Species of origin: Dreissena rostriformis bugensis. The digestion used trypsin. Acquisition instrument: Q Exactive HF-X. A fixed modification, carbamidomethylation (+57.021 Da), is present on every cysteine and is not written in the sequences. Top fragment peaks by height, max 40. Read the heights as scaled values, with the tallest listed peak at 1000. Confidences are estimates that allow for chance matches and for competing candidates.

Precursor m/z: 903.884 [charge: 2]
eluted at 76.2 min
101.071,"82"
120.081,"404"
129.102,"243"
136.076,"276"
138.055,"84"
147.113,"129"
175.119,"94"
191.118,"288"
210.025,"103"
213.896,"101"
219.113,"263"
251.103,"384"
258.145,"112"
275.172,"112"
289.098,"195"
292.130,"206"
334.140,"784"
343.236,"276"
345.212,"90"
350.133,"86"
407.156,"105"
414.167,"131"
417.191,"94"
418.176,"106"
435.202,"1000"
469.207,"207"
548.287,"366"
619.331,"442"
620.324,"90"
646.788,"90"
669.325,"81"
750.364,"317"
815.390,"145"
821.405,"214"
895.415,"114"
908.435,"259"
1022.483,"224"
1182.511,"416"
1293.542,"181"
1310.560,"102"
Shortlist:
1) FADYQCNSAMAICQK 0.99
Intensity explained: 79%
Bond coverage: 13 of 14
From protein: arginine--tRNA ligase (DPMN_108013, A0A9D4K7R2)
Neutral mass: 1805.753 Da
Peak identities: {"y1": 147.11, "y2": 275.17, "y3": 435.20, "y4": 548.29, "y5": 619.33, "y6": 750.36, "y7": 821.41, "y8": 908.44, "y9": 1022.48, "y10": 1182.51, "y11": 1310.56, "b2": 219.11, "b3": 334.14, "y1-H2O": 129.10, "y2-NH3": 258.15, "y3-H2O": 417.19, "y3-NH3": 418.18, "y11-NH3": 1293.54, "y11-H2O 2+": 646.79, "a2": 191.12, "int. QC": 289.10, "int. YQ": 292.13, "int. ADY": 350.13, "int. DYQ": 407.16, "Imm-Q": 101.07, "Imm-F": 120.08, "Imm-Y": 136.08}